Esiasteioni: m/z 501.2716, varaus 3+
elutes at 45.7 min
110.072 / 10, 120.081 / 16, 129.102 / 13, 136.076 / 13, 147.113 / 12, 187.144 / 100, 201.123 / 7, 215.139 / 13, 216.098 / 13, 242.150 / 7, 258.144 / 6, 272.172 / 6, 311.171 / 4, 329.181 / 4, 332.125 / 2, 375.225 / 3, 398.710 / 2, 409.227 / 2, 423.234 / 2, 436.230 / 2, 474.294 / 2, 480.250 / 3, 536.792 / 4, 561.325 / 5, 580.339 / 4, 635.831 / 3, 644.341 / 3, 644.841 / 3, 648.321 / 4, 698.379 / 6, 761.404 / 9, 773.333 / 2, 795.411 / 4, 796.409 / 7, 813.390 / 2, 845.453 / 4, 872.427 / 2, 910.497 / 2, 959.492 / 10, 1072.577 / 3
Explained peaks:
147.113,y1
375.225,y3
474.294,y4
561.325,y5
698.379,y6
845.453,y7
423.234,y7 2+
959.492,y8
480.250,y8 2+
1072.577,y9
536.792,y9 2+
644.341,y11 2+
215.139,b2
329.181,b3
129.102,y1-H2O
258.144,y2-H2O
635.831,y11-NH3 2+
311.171,b3-H2O
187.144,a2
216.098,int(NT)
110.072,imm H
120.081,imm F
644.841,y11 2+ isotope
Peptide call: TINTINFHSVVEK (secure, 99%)
Calculated mass: 1500.7936 Da | Taxon: Mus musculus | Neutral mass: 1500.793 Da

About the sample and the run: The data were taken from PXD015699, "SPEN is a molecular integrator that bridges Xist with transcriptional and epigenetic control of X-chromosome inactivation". The sample derives from Mus musculus. Recorded for this sample: material: nuclear extract; extract: GFP-trap immunoprecipitate. Protease used: trypsin. Instrument: Q Exactive HF-X (fragmentation by HCD).